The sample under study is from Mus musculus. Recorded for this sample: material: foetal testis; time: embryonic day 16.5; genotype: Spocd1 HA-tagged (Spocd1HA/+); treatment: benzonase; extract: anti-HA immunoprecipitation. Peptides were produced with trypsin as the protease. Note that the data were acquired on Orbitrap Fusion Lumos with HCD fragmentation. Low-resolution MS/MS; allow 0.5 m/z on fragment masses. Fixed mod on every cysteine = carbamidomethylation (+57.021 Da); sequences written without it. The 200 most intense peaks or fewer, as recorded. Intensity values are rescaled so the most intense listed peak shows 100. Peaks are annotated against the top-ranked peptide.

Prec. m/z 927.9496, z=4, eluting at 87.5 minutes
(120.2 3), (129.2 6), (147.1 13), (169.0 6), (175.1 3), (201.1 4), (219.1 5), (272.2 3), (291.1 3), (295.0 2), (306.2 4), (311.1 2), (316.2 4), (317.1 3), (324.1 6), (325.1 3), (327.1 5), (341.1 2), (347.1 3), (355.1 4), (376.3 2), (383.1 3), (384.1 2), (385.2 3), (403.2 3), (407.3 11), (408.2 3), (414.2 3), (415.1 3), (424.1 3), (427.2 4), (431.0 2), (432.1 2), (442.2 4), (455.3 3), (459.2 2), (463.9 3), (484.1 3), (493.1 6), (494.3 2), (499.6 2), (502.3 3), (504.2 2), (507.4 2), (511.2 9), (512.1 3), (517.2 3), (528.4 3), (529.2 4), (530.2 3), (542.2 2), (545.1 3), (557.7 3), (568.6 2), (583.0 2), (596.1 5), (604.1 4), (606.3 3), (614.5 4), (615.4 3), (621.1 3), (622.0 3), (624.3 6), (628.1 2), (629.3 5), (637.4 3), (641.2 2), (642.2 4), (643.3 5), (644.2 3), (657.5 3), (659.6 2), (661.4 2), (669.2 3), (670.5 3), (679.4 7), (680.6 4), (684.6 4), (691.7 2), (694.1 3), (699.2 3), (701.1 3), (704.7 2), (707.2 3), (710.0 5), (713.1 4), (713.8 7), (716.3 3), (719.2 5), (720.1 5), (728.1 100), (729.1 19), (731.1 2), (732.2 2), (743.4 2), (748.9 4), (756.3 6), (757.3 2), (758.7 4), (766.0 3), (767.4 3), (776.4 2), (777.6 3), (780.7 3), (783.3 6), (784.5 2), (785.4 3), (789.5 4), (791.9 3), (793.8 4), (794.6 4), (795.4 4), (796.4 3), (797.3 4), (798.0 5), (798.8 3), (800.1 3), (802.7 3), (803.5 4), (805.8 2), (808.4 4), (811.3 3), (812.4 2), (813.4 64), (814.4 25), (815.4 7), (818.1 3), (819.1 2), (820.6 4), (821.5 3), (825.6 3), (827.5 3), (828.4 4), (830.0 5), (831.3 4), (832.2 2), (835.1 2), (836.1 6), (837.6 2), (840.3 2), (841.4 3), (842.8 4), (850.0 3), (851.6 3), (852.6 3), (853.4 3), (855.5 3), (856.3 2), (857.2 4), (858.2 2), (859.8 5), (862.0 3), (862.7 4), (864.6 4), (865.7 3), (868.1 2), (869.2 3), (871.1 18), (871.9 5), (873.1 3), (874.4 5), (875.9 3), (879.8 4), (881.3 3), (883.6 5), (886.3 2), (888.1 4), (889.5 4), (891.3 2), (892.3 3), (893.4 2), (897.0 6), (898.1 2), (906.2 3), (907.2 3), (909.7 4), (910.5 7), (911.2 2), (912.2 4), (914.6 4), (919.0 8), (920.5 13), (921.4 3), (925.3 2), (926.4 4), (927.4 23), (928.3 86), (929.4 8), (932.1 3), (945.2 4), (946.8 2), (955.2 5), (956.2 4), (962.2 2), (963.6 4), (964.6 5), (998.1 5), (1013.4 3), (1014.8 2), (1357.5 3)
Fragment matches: 272.2 = y2 +PR; 629.3 = y5 +TQQ; 813.4 = y7 +PS; 407.3 = y7²⁺; 728.1 = y13²⁺; 641.2 = b6; 756.3 = b7 +D; 871.1 = b16²⁺; 920.5 = b17²⁺ +V; 511.2 = y4-NH3; 120.2 = imm. F; 757.3 = b7 M+1; 814.4 = y7 M+1
Proposed sequence: VSHMGEDLENKGQPAFVSLSQPPCSSLPSTQQPR
Confidence: 99%
Modified residues: only the fixed ones
Formula: C157H250N46O54S2
Precursor error: +0.6 ppm
Backbone bonds with an ion: 8 of 33
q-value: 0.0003
Protein: Spindle and centriole-associated protein 1 (Spice1, Q8C804)
Position in protein: 610-643
Species: Mus musculus
Residues whose order the peaks leave open: V1-E6, L8-F16, S18-Q21, P22-L27, P28-S29, T30-Q32, P33-R34